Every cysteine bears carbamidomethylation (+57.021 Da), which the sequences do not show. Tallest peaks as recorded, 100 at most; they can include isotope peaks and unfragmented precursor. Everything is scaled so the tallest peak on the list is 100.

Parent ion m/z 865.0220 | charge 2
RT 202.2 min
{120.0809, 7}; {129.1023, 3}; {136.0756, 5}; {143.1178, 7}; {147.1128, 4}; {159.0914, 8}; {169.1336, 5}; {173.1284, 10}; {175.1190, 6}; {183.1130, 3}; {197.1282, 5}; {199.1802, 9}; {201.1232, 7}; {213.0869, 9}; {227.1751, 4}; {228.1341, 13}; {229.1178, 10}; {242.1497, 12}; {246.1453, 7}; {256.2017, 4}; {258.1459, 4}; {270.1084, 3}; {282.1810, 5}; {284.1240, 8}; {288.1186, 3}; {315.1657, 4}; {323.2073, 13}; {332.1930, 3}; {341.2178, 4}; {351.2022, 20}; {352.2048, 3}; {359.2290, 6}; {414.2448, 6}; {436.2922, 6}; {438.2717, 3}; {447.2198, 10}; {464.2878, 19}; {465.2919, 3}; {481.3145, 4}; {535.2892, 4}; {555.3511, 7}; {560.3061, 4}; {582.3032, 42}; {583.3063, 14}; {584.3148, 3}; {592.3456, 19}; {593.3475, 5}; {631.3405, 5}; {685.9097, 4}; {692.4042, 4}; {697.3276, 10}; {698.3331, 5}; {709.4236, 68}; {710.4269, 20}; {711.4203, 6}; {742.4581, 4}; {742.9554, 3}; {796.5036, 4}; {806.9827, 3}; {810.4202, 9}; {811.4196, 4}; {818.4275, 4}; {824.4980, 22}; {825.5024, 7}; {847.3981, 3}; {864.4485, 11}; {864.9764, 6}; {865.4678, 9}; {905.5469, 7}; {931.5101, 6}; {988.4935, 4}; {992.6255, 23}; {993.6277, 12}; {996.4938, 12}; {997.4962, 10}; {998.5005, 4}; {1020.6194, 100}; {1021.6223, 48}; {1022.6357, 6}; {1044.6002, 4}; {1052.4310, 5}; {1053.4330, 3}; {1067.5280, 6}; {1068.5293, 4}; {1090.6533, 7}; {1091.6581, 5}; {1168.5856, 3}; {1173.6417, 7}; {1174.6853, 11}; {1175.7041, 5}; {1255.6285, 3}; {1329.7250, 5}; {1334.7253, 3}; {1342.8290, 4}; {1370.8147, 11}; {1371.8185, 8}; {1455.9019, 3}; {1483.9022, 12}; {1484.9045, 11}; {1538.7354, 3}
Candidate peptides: {"SLGRPSLLPVPGPVLQV": "confident"}
Modifications: none | Elemental formula: C80H137N21O21 | Neutral mass: 1728.029 Da | Cleavage: one end was not made by the enzyme | Order taken from the database: S1-L2, P5-L7, P9-V10, P11-G12, P13-V14, Q16-V17
Interpreted peaks:
173.1284: a2
183.1130: b2-H2O
201.1232: b2
228.1341: y2-H2O
229.1178: y2-NH3
246.1453: y2
258.1459: b3
341.2178: y3-H2O
351.2022: PVPG internal
352.2048: PVPG internal M+1
359.2290: y3
414.2448: b4
438.2717: PVLQ internal
464.2878: PGPVL internal
465.2919: PGPVL internal M+1
555.3511: y5
592.3456: PGPVLQ internal
593.3475: PGPVLQ internal M+1
685.9097: b14^2+
692.4042: y7-NH3
709.4236: y7
710.4269: y7 M+1
711.4203: b7
742.4581: b15^2+
742.9554: b15^2+ M+1
796.5036: a8
824.4980: b8
825.5024: b8 M+1
905.5469: y9
992.6255: a10
993.6277: a10 M+1
1020.6194: b10
1021.6223: b10 M+1
1174.6853: b12
1342.8290: a14
1370.8147: b14
1371.8185: b14 M+1
1455.9019: a15
1483.9022: b15
1484.9045: b15 M+1

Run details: Recorded for this sample: organism: Synechococcus; treatment: cyanophage infection. The peptides result from digestion with trypsin. Instrument = Q Exactive; fragmentation = HCD.